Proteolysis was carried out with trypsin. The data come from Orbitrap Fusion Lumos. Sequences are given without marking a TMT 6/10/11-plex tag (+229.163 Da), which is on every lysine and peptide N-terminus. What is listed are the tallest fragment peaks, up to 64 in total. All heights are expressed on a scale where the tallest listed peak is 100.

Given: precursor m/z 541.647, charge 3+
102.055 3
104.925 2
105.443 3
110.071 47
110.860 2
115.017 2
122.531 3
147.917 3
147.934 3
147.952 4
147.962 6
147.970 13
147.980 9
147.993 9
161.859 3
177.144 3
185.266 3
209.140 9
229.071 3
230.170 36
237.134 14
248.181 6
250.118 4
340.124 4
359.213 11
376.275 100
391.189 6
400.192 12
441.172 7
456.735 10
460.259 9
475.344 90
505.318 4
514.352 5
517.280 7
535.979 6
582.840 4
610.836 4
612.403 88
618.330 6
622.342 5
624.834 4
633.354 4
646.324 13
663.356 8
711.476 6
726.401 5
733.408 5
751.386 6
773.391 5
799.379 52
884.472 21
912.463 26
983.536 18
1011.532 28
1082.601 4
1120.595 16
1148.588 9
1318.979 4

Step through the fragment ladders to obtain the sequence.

Charge 3+ and m/z 541.647 put the neutral mass of the precursor at 1621.919 Da.

Here is the y series, read from the C-terminus and starting from water plus a proton (19.018):
y1 376.275: +357.257 = K(+229.16)
y2 475.344: +99.069 = V
y3 612.403: +137.059 = H
y4 711.476: +99.073 = V
What is left from the last y ion to MH+: 911.45 = residues not identified by this step

Start at 1.007 (a proton) and follow the b series from the N-terminus:
b1 359.213: +358.206 = E with the terminal +229.16
b2 460.259: +101.046 = T
b3 517.280: +57.021 = G
b4 646.324: +129.044 = E
b5 799.379: +153.055 = H(+15.99)
b6 912.463: +113.084 = L/I
b7 1011.532: +99.069 = V
b8 1148.588: +137.056 = H
From the final b ion to the full peptide (MH+, water subtracted): 456.33 = a gap, perhaps K(+229.16) + V

The matched peptide is ETGEH[Oxidation]LVHVK, calculated mass 1621.919 Da. The steps do not tell L from I, so the letters chosen there are not shown by the ladders.

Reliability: probable
Peak annotations:
  376.28 y1
  475.34 y2
  612.40 y3
  711.48 y4
  359.21 b1
  460.26 b2
  517.28 b3
  646.32 b4
  799.38 b5
  400.19 b5++
  912.46 b6
  456.74 b6++
  1011.53 b7
  1148.59 b8
  391.19 b5-H2O++
  618.33 a4
  884.47 a6
  983.54 a7
  1120.60 a8
  209.14 internal-VH-CO
  237.13 internal-VH
  340.12 internal-GEH[Oxidation]
  441.17 internal-TGEH[Oxidation]
  102.06 Imm-E
  110.07 Imm-H
  230.17 cleaved tag